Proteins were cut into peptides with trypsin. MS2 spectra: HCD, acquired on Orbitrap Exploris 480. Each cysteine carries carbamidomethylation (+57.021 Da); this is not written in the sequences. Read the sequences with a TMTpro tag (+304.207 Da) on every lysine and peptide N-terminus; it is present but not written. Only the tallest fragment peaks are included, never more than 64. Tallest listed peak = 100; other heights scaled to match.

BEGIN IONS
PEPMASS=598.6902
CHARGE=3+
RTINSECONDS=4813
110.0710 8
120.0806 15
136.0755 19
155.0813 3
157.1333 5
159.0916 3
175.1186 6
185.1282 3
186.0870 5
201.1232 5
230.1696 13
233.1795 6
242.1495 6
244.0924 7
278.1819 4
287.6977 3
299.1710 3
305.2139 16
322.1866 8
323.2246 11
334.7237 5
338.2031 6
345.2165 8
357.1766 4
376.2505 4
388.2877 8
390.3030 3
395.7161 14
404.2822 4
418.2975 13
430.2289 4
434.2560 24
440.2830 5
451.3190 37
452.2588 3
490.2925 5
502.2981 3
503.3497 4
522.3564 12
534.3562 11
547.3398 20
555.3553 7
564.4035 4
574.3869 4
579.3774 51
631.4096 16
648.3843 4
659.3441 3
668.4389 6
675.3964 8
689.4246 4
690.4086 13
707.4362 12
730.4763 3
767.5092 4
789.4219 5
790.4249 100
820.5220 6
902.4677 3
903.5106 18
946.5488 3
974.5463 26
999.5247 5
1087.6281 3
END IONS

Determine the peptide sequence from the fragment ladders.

The 3+ precursor ion, m/z 598.6902, has neutral mass 1793.049 Da.

From the C-terminus, the y series, with water plus one proton (19.018) as its origin:
y1 451.3190: +432.3012 = K(+304.21)
y2 522.3564: +71.0374 = A
y3 579.3774: +57.0210 = G
y4 707.4362: +128.0588 = Q
y5 820.5220: +113.0858 = L/I
Remaining mass between the last y ion and MH+: 973.53 = a gap, not read here

With a proton (1.007) as the starting point, the b ladder from the N-terminus reads:
b1 434.2560: +433.2487 = E with the terminal +304.21
b2 547.3398: +113.0838 = L/I
b3 675.3964: +128.0566 = Q
b4 790.4249: +115.0285 = D
b5 903.5106: +113.0857 = L/I
b6 974.5463: +71.0357 = A
b7 1087.6281: +113.0818 = L/I

The assignment is ELQDLALQGAK, and calculation gives its mass as 1793.054 Da. Telling L from I takes more than these masses.

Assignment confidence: 99%
Matched peaks:
b(4): 790.42
y(3): 579.38
y(1): 451.32
b(6): 974.55
b(1): 434.26
b(2): 547.34
b(5): 903.51
tag ion: 305.21
y(4)-NH3: 690.41
y(4): 707.44
y(2): 522.36
b(3): 675.40
int QD: 244.09
int LQ: 242.15
y(5): 820.52
int QG: 186.09
int LA-CO: 157.13
int LQD: 357.18
y(4)-H2O: 689.42
int LA: 185.13
int LQG: 299.17
b(7): 1087.63
a(6): 946.55